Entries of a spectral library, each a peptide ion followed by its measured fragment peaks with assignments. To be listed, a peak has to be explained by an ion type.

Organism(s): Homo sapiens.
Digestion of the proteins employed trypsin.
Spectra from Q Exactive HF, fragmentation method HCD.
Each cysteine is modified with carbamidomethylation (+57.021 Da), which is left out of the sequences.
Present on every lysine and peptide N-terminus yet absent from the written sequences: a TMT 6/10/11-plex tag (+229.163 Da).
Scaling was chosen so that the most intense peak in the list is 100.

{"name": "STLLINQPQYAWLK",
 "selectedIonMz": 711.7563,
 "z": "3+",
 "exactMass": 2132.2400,
 "mzs": [644.418, 531.334, 376.276, 489.360, 230.170, 757.502, 675.439, 226.119, 746.476, 418.250, 871.545, 159.092, 909.539, 999.604, 503.339, 136.076, 389.182, 616.423, 243.109, 198.124, 317.202, 228.134, 460.219, 1134.651, 729.508, 513.323, 982.577, 258.124, 390.255, 400.239, 1020.571, 971.609, 843.549],
 "intensities": [100, 68, 54, 42, 36, 35, 34, 33, 22, 21, 18, 15, 14, 14, 13, 10, 10, 10, 7, 7, 6, 5, 5, 5, 4, 4, 4, 3, 3, 3, 2, 2, 2],
 "assignment": ["b4", "b3", "y1", "y2", "cleaved tag", "b5", "y3", "internal QP", "y4", "b2", "b6", "imm(W)", "y5", "b7", "a3", "imm(Y)", "internal PQY", "a4", "internal NQ", "internal QP-CO", "b1", "internal IN", "internal PQYA", "y7", "a5", "b3-H2O", "b7-NH3", "internal AW", "a2", "b2-H2O", "y6-NH3", "a7", "a6"]}
Reliability: 99%

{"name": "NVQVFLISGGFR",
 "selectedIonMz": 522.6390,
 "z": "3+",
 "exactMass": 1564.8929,
 "mzs": [120.081, 571.340, 670.409, 443.282, 636.346, 344.213, 817.477, 749.431, 175.119, 436.230, 642.414, 230.170, 415.287, 158.093, 543.345, 233.165, 305.161, 896.499, 506.236, 419.204, 789.482, 177.102, 362.182, 202.082, 930.561, 349.151, 316.218, 379.209, 261.160, 618.336, 205.097, 112.087, 219.149, 247.144, 201.123, 800.451, 653.381, 145.061, 619.317, 322.187, 505.252, 315.166, 183.113],
 "intensities": [100, 93, 54, 32, 32, 30, 23, 17, 15, 15, 13, 12, 11, 11, 10, 7, 7, 7, 7, 7, 6, 6, 5, 4, 4, 4, 3, 3, 3, 3, 3, 2, 2, 2, 2, 2, 2, 2, 2, 2, 2, 2, 2],
 "assignment": ["imm(F)", "b3", "b4", "b2", "y6", "b1", "b5", "y7", "y1", "y4", "a4", "cleaved tag", "a2", "y1-NH3", "a3", "internal FL-CO", "y2-NH3", "y8", "y5-NH3", "y4-NH3", "a5", "internal GF-CO", "y3-NH3", "internal SGG", "b6", "internal SGGF", "a1", "y3", "internal FL", "y6-H2O", "internal GF", "imm(R-NH3)", "internal VF-CO", "internal VF", "internal IS", "b5-NH3", "b4-NH3", "internal SG", "y6-NH3", "y2", "y5-H2O", "internal ISGG", "internal IS-H2O"]}
Reliability: 99%

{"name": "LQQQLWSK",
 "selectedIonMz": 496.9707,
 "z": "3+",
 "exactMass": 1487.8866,
 "mzs": [463.308, 230.170, 471.313, 343.253, 159.092, 376.276, 599.372, 727.430, 649.387, 699.436, 315.259, 571.377, 443.318, 762.471, 316.684, 454.286, 840.513, 582.345],
 "intensities": [100, 100, 90, 72, 70, 58, 53, 49, 49, 24, 24, 16, 10, 8, 7, 7, 5, 5],
 "assignment": ["y2", "cleaved tag", "b2", "b1", "imm(W)", "y1", "b3", "b4", "y3", "a4", "a1", "a3", "a2", "y4", "y3-NH3^2", "b2-NH3", "b5", "b3-NH3"]}
Reliability: 99%

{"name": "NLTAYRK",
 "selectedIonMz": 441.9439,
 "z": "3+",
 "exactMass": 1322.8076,
 "mzs": [230.170, 136.076, 376.276, 344.213, 558.345, 457.297, 629.382, 678.414, 515.351, 540.335, 429.302, 749.449, 850.497, 316.218, 112.087, 611.371, 474.776, 258.179],
 "intensities": [100, 38, 33, 32, 20, 20, 16, 11, 11, 8, 8, 7, 5, 4, 4, 3, 3, 3],
 "assignment": ["cleaved tag", "imm(Y)", "y1", "b1", "b3", "b2", "b4", "y3-NH3", "y2-NH3", "b3-H2O", "a2", "y4-NH3", "y5-NH3", "a1", "imm(R-NH3)", "b4-H2O", "b6^2", "y2-NH3^2"]}
Reliability: 99%